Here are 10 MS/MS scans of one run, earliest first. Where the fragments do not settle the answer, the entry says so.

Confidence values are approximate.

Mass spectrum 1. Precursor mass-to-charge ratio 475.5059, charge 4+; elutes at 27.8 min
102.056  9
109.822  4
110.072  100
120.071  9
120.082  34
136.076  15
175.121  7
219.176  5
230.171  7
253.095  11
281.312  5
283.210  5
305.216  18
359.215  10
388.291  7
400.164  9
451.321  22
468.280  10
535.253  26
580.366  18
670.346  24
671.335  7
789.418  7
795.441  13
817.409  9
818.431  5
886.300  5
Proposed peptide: (+304.21)-YSDFHDLHEK(+304.21)
Estimated probability: 0.99
Also possible: n/a
Mods: a TMTpro tag on the N-terminus and a TMTpro tag on K10
Fragment assignments:
mz,ion
102.056,imm E
110.072,imm H
120.082,imm F
136.076,imm Y
253.095,int HD
305.216,tag ion
359.215,y3(2+)
400.164,int DFH
451.321,y1
468.280,b1
535.253,b6(2+)
580.366,y2
670.346,b3
789.418,a4
817.409,b4

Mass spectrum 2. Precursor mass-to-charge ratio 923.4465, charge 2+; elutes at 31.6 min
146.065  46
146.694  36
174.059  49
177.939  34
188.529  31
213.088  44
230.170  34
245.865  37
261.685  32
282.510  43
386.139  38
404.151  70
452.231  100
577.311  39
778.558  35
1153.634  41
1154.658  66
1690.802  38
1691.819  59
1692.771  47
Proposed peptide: (+42.01)-METMASPGK(+304.21)DNYR
Estimated probability: 0.90
Also possible: n/a
Mods: acetylation on the N-terminus and a TMTpro tag on K9
Fragment assignments:
mz,ion
146.065,a1
174.059,b1
386.139,b3-H2O
404.151,b3
452.231,y3
1153.634,y7

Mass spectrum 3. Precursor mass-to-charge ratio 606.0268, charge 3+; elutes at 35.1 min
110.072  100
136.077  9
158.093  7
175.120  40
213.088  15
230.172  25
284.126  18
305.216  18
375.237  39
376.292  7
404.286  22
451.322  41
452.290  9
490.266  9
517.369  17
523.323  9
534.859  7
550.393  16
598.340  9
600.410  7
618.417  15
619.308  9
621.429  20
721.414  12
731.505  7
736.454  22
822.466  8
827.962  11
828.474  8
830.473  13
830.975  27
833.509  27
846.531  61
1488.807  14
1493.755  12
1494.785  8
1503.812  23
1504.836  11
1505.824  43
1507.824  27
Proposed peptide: (+304.21)-FALK(+304.21)EEDISR
Estimated probability: 0.90
Also possible: n/a
Mods: a TMTpro tag on the N-terminus and a TMTpro tag on K4
Fragment assignments:
mz,ion
158.093,y1-NH3
175.120,y1
305.216,tag ion
375.237,y3
452.290,b1
490.266,y4
523.323,b2
534.859,b4(2+)
619.308,y5
721.414,b7(2+)
Apparently also in the isolation window: (+304.21)-VLTLDHPDAVK(+304.21), charge 3, m/z 606.03; its peaks: y1 451.322, b2 517.369, y2 550.393, b3 618.417, y3 621.429, b4 731.505, y4 736.454, y5 833.509, b5 846.531

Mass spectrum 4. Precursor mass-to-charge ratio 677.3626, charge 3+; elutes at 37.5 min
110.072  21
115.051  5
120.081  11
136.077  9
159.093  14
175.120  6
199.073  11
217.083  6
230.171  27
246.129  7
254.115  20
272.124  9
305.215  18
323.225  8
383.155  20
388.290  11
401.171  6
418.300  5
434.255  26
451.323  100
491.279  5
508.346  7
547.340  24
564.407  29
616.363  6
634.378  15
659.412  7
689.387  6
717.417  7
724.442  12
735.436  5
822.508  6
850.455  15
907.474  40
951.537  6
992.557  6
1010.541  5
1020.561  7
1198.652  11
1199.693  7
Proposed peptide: (+304.21)-EISTDGLGGGDC(+57.02)LK(+304.21)
Estimated probability: 0.99
Also possible: n/a
Mods: a TMTpro tag on the N-terminus, carbamidomethylation on C12 and a TMTpro tag on K14
Fragment assignments:
mz,ion
115.051,int GG
199.073,int TD-H2O
217.083,int TD
305.215,tag ion
434.255,b1
451.323,y1
547.340,b2
564.407,y2
616.363,b3-H2O
634.378,b3
717.417,b4-H2O
724.442,y3
850.455,b5
907.474,b6
1010.541,y7
1020.561,b7

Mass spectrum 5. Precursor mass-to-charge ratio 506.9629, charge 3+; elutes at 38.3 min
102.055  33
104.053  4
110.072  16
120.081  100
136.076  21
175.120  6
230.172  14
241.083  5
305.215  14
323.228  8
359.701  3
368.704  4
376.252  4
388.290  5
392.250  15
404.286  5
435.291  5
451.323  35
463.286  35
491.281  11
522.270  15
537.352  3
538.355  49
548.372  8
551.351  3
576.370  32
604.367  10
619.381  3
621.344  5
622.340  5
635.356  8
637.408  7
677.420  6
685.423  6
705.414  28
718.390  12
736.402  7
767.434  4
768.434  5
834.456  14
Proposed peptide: (+304.21)-SALEEFSK(+304.21)
Estimated probability: 0.99
Also possible: n/a
Mods: a TMTpro tag on the N-terminus and a TMTpro tag on K8
Fragment assignments:
mz,ion
102.055,imm E
120.081,imm F
305.215,tag ion
392.250,b1
435.291,a2
451.323,y1
463.286,b2
538.355,y2
548.372,a3
576.370,b3
677.420,a4
685.423,y3
705.414,b4
834.456,b5

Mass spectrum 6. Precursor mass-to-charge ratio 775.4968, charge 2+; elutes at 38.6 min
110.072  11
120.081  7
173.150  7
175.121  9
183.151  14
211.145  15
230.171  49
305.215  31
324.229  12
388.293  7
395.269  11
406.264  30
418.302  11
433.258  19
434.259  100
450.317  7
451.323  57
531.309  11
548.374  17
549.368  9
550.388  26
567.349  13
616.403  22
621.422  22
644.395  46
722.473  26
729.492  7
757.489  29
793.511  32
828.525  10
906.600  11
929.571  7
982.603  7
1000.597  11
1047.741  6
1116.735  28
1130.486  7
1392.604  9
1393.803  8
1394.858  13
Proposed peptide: (+304.21)-EPLIATAVK(+304.21)
Estimated probability: 0.99
Also possible: n/a
Mods: a TMTpro tag on the N-terminus and a TMTpro tag on K9
Fragment assignments:
mz,ion
183.151,int PL-CO
211.145,int PL
305.215,tag ion
324.229,int PLI
395.269,int PLIA
406.264,a1
434.259,b1
451.323,y1
531.309,b2
550.388,y2
567.349,int PLIATA
616.403,a3
621.422,y3
644.395,b3
722.473,y4
757.489,b4
793.511,y5
828.525,b5
906.600,y6
929.571,b6
982.603,b7-H2O
1000.597,b7
1116.735,y8

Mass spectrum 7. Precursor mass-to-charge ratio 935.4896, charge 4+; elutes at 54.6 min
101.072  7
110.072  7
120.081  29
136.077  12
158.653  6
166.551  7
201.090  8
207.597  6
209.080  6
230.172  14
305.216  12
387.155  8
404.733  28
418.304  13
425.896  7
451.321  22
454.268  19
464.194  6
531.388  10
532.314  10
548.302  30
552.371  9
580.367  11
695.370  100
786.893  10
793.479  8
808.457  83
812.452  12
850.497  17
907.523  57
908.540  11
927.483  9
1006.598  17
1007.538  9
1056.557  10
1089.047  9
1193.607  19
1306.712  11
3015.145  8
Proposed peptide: (+304.21)-DQFLVVGAEEGIYTLNLHELHEDTMEK(+304.21)
Estimated probability: 0.90
Also possible: n/a
Mods: a TMTpro tag on the N-terminus and a TMTpro tag on K27
Fragment assignments:
mz,ion
101.072,imm Q
110.072,imm H
120.081,imm F
136.077,imm Y
305.216,tag ion
387.155,int GAEE
451.321,y1
548.302,b2
580.367,y2
695.370,b3
786.893,y10(2+)
808.457,b4
812.452,y4
907.523,b5
927.483,y5
1006.598,b6
1089.047,y15(2+)

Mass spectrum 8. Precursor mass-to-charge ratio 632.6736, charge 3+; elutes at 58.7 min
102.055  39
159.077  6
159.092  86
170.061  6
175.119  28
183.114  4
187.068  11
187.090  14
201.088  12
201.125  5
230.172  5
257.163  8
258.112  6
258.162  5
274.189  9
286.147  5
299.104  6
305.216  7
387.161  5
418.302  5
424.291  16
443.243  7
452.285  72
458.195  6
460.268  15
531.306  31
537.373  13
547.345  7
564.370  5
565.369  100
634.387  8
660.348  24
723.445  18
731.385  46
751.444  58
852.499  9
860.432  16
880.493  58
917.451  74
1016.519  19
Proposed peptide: (+304.21)-FLWEVGEAEAWVR
Estimated probability: 0.99
Also possible: n/a
Mods: a TMTpro tag on the N-terminus
Fragment assignments:
mz,ion
102.055,imm E
159.092,imm W
175.119,y1
201.088,int EA
257.163,y2-NH3
274.189,y2
305.216,tag ion
424.291,a1
443.243,y3-NH3
452.285,b1
460.268,y3
531.306,y4
537.373,a2
565.369,b2
660.348,y5
731.385,y6
751.444,b3
852.499,a4
860.432,y7
880.493,b4
917.451,y8
1016.519,y9

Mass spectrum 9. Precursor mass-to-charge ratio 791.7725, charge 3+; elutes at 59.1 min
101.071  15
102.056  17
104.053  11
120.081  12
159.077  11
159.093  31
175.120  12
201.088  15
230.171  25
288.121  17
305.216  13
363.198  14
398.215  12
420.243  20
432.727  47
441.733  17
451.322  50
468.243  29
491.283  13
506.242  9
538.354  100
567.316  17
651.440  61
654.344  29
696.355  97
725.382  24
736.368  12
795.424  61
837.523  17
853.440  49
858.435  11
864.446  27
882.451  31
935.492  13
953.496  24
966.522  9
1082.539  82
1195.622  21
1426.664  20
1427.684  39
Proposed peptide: (+304.21)-DFEVSAELVQNWLSK(+304.21)
Estimated probability: 0.99
Also possible: n/a
Mods: a TMTpro tag on the N-terminus and a TMTpro tag on K15
Fragment assignments:
mz,ion
101.071,imm Q
102.056,imm E
120.081,imm F
159.077,int SA
159.093,imm W
201.088,int AE
288.121,int SAE
305.216,tag ion
420.243,b1
451.322,y1
538.354,y2
567.316,b2
651.440,y3
696.355,b3
795.424,b4
837.523,y4
864.446,b5-H2O
882.451,b5
935.492,b6-H2O
953.496,b6
1082.539,b7
1195.622,b8

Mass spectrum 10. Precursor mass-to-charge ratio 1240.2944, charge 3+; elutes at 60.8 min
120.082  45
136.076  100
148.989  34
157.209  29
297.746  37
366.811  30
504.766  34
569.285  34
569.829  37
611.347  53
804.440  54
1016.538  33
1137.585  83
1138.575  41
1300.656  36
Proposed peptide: (+304.21)-LEQEFGEYFTAIVQGDTLEDIYNQC(+57.02)K(+304.21)
Estimated probability: 0.60
Also possible: n/a
Fragment assignments:
mz,ion
120.082,imm F
136.076,imm Y
611.347,y2
804.440,b4
1137.585,b7
1300.656,b8

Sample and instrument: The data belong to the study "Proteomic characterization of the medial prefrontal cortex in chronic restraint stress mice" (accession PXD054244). The sample derives from Mus musculus. Medial prefrontal cortex lysed in SDS buffer with protease inhibitors, reduced with DTT, alkylated with iodoacetamide, acetone precipitated, digested, TMT labelled; LC-MS/MS on Orbitrap Fusion Lumos. Recorded for this sample: material: medial prefrontal cortex. Proteins were subjected to digestion with trypsin. Spectrometer: Orbitrap Fusion Lumos.